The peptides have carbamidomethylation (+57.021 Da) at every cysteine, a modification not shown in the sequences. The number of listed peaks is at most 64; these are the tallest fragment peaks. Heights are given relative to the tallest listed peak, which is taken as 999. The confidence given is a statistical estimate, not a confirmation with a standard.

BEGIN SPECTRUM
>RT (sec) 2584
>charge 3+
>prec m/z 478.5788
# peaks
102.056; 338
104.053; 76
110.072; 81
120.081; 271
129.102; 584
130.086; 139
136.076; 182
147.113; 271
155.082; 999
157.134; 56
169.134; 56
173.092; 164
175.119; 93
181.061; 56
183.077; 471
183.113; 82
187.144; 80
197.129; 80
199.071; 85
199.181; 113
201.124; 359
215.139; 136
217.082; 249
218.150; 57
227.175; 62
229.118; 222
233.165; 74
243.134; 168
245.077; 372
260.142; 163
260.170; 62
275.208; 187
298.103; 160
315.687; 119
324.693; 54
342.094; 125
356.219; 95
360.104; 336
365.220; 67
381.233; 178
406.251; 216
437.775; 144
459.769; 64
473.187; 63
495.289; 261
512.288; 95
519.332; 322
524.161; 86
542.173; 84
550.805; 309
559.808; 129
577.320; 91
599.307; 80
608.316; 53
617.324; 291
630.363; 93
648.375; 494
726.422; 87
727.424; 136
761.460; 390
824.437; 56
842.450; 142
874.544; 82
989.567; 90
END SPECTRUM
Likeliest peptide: EADEDLLEIMKK [very strong]
Molecular formula: C61H104N14O23S; Calculated monoisotopic mass: 1432.7119 Da; Precursor error: +1.8 ppm; Intensity explained: 72%; Cleavages seen: 10 of 11; From protein: 3'-5' RNA nuclease TATDN2 (TATDN2, Q93075); Position in protein: 633-644; Protein's organism: Homo sapiens; Residues the ladder does not order: E1-A2
Identified fragments: y1 147.113, y2 275.208, y3 406.251, y4 519.332, y4(2+) 260.170, y5 648.375, y5(2+) 324.693, y6 761.460, y6(2+) 381.233, y7 874.544, y7(2+) 437.775, y8 989.567, y8(2+) 495.289, y9(2+) 559.808, y10(2+) 617.324, y1-18 129.102, y1-17 130.086, y5-18 630.363, y5-18(2+) 315.687, y9-18(2+) 550.805, y10-18(2+) 608.316, b2-18 183.077, b3-18 298.103, b5-18 542.173, a1 102.056, a2 173.092, int(LL-28) 199.181, int(DL-28) 201.124, int(LE-28) 215.139, int(DE-28) 217.082, int(LL) 227.175, int(DL) 229.118, int(LE) 243.134, int(DE) 245.077, int(MK) 260.142, int(DED-18) 342.094, int(LLE) 356.219, int(DED) 360.104, int(DEDL) 473.187, immonium M 104.053

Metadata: The biological source of the sample is Homo sapiens. The sample: strain: HEK293T; medium: DMEM with 10% fetal calf serum and 2 mM glutamine; method: Q Exactive, HCD, label-free. The peptides come from proteins digested with trypsin. Precursors were fragmented using HCD.